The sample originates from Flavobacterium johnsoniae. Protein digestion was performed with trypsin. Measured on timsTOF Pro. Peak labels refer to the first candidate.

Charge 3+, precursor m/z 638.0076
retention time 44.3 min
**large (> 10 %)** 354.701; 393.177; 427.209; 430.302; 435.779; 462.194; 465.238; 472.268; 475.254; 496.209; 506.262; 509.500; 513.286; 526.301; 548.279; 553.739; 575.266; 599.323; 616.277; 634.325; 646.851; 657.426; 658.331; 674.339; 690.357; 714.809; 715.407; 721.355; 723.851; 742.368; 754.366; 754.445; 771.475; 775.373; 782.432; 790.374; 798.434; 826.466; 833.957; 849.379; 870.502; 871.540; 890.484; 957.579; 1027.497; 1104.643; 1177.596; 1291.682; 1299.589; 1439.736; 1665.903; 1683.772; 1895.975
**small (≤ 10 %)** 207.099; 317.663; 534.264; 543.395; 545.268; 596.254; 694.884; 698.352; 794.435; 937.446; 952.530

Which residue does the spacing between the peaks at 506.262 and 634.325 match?
The residue matching the gap of 128.063 is glutamine (Q), residue mass 128.059.

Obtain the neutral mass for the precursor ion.
1911.001 Da [(m/z − 1.00728) × 3].

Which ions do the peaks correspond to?
y4+ (430.302), y5+ +I (543.395), y6+ +N (657.426), y7+ +N (771.475), y8++ +V (435.779), y9+ +S (957.579), y10+ +F (1104.643), b3+ +YTQ (393.177), b4+ +L (506.262), b5+ +Q (634.325), b6+ +S (721.355), y7-NH3+ (754.445), y13-H2O++ (694.884), b7-H2O+ (790.374), b8-H2O+ (937.446)

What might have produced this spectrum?
YTQLQSSFSVNNIALVK
Match confidence: confident
Could also be: none in contention

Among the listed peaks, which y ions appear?
y4, y5, y6, y7, y8, y9 and y10.

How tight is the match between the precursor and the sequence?
Referenced to the computed m/z of 638.0107, the error is -4.8 ppm.

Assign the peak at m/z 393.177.
At m/z 393.177: b3+, corresponding to the first 3 residues (YTQ), charge 1+.